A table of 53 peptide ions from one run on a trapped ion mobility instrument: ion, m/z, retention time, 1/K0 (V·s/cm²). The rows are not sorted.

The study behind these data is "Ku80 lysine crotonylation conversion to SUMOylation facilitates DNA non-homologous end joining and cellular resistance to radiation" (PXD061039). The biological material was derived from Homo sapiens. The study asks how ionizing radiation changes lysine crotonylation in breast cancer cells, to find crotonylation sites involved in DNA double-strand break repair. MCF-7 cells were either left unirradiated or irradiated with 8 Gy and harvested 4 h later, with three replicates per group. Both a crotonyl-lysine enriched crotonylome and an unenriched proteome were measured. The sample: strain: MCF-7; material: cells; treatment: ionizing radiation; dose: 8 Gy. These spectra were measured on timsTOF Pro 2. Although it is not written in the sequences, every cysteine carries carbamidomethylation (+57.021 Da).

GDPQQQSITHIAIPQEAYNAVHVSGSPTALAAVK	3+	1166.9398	57.8	1.258
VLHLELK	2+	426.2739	18.5	0.808
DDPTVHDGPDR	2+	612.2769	4.4	0.911
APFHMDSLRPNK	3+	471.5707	15.7	0.760
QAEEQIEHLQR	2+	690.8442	8.2	1.010
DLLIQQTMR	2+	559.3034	35.4	0.893
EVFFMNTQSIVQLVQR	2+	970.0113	79.5	1.177
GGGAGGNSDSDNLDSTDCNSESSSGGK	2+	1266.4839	6.4	1.208
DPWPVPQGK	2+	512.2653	25.9	0.861
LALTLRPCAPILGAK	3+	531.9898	49.8	0.886
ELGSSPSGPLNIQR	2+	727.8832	28.0	1.007
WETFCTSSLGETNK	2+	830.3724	35.2	1.060
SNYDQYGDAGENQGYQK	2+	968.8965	10.8	1.108
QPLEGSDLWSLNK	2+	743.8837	46.7	1.020
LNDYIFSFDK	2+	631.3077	54.4	0.952
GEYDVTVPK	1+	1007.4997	17.8	1.160
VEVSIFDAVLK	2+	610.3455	68.2	0.924
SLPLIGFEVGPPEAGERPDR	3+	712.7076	59.9	0.886
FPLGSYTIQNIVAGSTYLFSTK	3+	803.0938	85.9	1.047
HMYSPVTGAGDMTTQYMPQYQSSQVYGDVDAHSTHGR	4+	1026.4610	42.6	1.099
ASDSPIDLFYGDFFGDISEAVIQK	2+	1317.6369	88.5	1.350
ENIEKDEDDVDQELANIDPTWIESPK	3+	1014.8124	69.4	1.033
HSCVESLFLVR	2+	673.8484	39.4	0.990
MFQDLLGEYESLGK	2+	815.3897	70.1	1.080
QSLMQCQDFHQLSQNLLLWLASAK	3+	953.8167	85.1	1.043
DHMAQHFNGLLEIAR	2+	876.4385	39.3	1.117
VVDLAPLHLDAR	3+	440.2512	41.0	0.813
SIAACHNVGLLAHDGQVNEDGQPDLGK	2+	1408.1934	29.6	1.331
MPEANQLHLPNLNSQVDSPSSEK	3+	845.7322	43.6	0.951
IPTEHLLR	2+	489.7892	14.3	0.846
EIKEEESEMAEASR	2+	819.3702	9.5	1.029
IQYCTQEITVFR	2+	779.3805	43.3	1.057
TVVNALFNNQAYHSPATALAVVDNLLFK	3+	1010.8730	86.4	1.094
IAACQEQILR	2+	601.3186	18.3	0.892
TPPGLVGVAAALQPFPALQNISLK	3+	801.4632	84.5	0.974
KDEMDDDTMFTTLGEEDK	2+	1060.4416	42.1	1.199
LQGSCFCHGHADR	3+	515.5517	1.4	0.771
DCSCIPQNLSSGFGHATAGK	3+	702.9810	32.6	0.958
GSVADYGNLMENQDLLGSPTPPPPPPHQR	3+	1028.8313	52.9	1.036
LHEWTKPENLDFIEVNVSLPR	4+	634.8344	62.5	0.888
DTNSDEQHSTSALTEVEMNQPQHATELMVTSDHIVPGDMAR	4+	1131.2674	56.4	1.261
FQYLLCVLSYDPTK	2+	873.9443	76.4	1.128
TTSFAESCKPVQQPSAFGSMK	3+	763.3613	27.6	0.911
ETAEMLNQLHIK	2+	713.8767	32.2	1.036
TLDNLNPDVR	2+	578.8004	21.9	0.888
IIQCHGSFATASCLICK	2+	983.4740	31.8	1.188
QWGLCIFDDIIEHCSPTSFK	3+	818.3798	80.8	0.987
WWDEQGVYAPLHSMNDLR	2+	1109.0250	59.1	1.235
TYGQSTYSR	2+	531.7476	4.5	0.876
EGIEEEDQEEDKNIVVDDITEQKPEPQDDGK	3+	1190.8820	37.4	1.084
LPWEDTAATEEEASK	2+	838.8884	31.2	1.061
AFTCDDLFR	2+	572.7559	38.6	0.915
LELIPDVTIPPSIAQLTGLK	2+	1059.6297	86.5	1.242